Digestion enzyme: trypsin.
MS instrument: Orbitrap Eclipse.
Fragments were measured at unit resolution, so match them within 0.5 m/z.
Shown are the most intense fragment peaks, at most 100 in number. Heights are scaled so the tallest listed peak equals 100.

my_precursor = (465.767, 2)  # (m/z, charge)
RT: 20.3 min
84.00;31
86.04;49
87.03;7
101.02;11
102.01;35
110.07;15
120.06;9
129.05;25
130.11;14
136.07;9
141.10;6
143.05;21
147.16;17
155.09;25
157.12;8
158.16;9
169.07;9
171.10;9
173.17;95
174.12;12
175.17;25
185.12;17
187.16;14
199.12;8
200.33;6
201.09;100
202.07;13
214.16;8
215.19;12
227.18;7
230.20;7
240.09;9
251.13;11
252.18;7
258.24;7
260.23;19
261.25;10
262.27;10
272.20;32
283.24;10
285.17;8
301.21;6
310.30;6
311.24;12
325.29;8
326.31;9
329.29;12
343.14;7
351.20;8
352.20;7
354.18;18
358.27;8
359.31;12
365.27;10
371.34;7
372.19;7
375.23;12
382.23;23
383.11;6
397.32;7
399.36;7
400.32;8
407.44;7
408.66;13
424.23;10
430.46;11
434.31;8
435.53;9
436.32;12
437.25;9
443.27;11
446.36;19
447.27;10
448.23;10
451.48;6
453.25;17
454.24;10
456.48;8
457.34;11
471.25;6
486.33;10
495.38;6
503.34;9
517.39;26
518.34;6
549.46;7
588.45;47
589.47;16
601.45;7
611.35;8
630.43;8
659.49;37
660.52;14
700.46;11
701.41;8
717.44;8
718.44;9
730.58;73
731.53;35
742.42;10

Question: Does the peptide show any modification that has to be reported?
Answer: Modifications to report: none.

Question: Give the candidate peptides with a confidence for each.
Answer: AEAAAASVLK
Estimated probability: 0.99

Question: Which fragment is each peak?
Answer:
imm(L/I): 86.04
y1: 147.16
a2: 173.17
b2: 201.09
y2: 260.23
b3: 272.20
b4-H2O: 325.29
b4: 343.14
y3: 359.31
y9(2+): 430.46
y4: 446.36
y5: 517.39
y5+i: 518.34
y6: 588.45
y6+i: 589.47
y7: 659.49
y7+i: 660.52
y8: 730.58
y8+i: 731.53

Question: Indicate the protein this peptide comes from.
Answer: SPFH domain / Band 7 family protein (TGME49_222210, S8GU03), residues 351 to 360.

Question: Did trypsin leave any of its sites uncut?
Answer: It has none.